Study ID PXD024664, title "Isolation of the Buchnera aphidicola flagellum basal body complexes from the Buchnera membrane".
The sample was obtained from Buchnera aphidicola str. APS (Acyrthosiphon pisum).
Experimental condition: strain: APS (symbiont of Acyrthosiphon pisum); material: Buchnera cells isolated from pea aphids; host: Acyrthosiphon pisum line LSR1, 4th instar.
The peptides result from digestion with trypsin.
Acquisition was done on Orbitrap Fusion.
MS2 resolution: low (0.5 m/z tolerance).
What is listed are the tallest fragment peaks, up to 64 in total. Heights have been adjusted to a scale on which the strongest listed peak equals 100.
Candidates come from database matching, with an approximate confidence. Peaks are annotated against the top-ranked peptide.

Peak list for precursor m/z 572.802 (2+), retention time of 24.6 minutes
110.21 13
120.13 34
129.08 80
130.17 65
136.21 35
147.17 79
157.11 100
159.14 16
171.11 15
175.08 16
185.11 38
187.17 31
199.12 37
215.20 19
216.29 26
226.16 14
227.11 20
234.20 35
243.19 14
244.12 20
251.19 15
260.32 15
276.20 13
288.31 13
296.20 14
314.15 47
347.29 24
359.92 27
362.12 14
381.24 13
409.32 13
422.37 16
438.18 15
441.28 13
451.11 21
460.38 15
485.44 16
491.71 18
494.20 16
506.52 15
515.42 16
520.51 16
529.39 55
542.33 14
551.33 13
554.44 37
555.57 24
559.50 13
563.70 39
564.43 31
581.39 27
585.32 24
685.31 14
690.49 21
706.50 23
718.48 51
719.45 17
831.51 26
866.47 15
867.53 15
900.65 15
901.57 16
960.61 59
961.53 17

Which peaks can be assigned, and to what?
* 147.17 = y1
* 234.20 = y2
* 381.24 = y3
* 494.20 = y4
* 581.39 = y5
* 718.48 = y6
* 359.92 = y6²⁺
* 831.51 = y7
* 960.61 = y8
* 529.39 = y9²⁺
* 185.11 = b2
* 314.15 = b3
* 129.08 = y1-H2O
* 296.20 = b3-H2O
* 409.32 = b4-H2O
* 157.11 = a2
* 563.70 = parent-H2O²⁺
* 110.21 = Imm-H
* 120.13 = Imm-F
* 719.45 = y6 isotope
* 961.53 = y8 isotope

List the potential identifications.
SPEIHSLFSK (prob. 99%)